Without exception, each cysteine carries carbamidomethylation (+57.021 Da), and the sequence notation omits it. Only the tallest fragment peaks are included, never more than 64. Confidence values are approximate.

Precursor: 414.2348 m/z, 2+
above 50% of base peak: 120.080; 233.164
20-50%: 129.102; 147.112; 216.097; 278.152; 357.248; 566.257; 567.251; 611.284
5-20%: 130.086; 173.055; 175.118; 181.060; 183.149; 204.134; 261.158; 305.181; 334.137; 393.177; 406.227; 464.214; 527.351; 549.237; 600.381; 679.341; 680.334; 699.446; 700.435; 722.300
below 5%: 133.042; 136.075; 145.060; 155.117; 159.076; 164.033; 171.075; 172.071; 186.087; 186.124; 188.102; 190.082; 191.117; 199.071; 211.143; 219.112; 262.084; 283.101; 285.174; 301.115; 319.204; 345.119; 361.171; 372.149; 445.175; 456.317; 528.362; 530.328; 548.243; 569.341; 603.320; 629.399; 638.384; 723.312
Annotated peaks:
147.112	y1+ +K
357.248	y3+ +PI
456.317	y4+ +V
527.351	y5+ +A
173.055	b2+ +DG
301.115	b3+ +Q
372.149	b4+ +A
129.102	y1-H2O+
130.086	y1-NH3+
638.384	y6-NH3+
283.101	b3-H2O+
145.060	a2+
Suggested sequence: DGQAVPIK
Estimated confidence: probable, 90%
Mods: none; Calculated monoisotopic mass: 826.4549 Da; Precursor error: +0.2 ppm; Intensity explained: 19%; Bond coverage: 5 of 7; Protein's organism: Caenorhabditis elegans

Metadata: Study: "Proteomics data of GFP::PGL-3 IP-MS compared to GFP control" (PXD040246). The sample comes from Caenorhabditis elegans. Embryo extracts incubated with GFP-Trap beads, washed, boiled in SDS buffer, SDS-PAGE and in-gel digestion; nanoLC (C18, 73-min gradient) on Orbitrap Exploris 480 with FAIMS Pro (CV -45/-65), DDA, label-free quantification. Experimental condition: material: embryos; treatment: heat stress (26 °C); extract: GFP-Trap immunoprecipitation. Protease for the digest: trypsin. The instrument was Orbitrap Exploris 480, and the fragmentation method was HCD.